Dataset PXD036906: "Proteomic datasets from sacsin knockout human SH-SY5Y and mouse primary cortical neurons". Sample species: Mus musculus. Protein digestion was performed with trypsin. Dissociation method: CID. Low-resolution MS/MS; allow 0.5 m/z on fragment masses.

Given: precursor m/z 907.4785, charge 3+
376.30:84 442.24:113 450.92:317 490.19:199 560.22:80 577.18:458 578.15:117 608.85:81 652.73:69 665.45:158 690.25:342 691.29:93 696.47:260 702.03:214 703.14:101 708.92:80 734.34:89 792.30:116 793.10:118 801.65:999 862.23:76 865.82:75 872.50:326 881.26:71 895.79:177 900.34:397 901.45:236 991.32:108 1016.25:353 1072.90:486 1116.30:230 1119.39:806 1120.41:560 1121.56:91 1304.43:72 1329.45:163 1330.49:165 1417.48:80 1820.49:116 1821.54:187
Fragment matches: y1 = 376.30, y2 = 490.19, y3 = 577.18, y4 = 690.25, y6 = 900.34, y6++ = 450.92, y9 = 1304.43, y9++ = 652.73, y10++ = 696.47, y12++ = 801.65, y13++ = 865.82, b2 = 442.24, b4 = 734.34, b5 = 862.23, b6 = 991.32, b7 = 1119.39, b8++ = 608.85, b9 = 1329.45, b9++ = 665.45, b10++ = 708.92, b13 = 1820.49, b15++ = 1016.25, b16++ = 1072.90, b17++ = 1116.30, y12-H2O++ = 792.30, y3 M+1 = 578.15, y4 M+1 = 691.29, y6 M+1 = 901.45, b7 M+1 = 1120.41, b9 M+1 = 1330.49
Interpretation: [+229.1629]-LVYEQEQPLSC[+57.0215]DEPILSNK[+229.1629], 0.99
Chemical formula: C114[13C]8H196N26[15N]2O39S | Calculated monoisotopic mass: 2719.4144 Da | Bonds covered: 13 of 18 | From protein: Phosphatidylethanolamine-binding protein 1 (Pebp1, P70296) | Neutral mass: 2719.414 Da | Order not shown by the fragments: L1-V2, Y3-E4, C11-E13, P14-I15